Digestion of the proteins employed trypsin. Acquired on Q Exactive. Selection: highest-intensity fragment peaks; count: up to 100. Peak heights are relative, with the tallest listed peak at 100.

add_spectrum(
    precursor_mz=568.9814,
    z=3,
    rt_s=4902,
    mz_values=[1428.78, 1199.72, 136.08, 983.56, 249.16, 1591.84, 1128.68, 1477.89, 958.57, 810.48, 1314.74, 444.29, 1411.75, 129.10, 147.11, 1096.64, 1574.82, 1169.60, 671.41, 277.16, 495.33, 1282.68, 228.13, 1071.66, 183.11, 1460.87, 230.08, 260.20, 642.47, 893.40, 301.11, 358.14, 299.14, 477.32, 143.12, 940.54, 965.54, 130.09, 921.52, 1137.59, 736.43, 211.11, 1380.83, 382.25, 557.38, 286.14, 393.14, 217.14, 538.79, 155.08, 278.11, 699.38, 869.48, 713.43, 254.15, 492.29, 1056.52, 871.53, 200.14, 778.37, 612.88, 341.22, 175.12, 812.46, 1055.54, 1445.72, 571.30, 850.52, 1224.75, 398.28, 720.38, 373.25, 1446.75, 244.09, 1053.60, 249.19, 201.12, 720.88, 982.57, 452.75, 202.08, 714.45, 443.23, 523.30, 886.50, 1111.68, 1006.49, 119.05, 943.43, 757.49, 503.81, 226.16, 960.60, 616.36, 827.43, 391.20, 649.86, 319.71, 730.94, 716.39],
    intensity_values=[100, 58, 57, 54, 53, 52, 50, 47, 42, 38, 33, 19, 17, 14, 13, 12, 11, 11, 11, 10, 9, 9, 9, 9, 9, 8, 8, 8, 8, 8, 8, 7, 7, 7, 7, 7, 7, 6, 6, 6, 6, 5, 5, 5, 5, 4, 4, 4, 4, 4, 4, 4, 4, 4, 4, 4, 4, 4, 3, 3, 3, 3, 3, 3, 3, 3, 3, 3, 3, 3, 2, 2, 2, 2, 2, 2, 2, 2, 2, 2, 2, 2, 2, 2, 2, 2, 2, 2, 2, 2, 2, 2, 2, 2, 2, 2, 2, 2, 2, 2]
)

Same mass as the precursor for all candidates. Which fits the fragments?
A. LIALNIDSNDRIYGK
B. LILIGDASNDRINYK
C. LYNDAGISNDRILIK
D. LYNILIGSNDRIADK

Choice C, LYNDAGISNDRILIK. The counts of b and y ions that match are 2 for A, 2 for B, 15 for C and 6 for D.

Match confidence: firm
Assigned peaks:
147.11 y1
260.20 y2
642.47 y5
757.49 y6
871.53 y7
958.57 y8
1071.66 y9
1128.68 y10
1199.72 y11
1314.74 y12
1428.78 y13
1591.84 y14
277.16 b2
391.20 b3
1445.72 b13
129.10 y1-H2O
130.09 y1-NH3
1411.75 y13-NH3
1574.82 y14-NH3
249.16 a2
183.11 int(IS-H2O)
201.12 int(IS)
202.08 int(SN)
230.08 int(ND)
244.09 int(DAG)
278.11 int(YN)
301.11 int(NDA)
358.14 int(NDAG)
393.14 int(YND)
136.08 imm. Y
Probably mixed in: LNPGVKLPSQNIAVVR (3+, m/z 569.01): y1 175.12, b2 228.13, y3 373.25, y4 444.29, y5 557.38, y9 983.56, y10 1096.64, y13 1380.83, y14 1477.89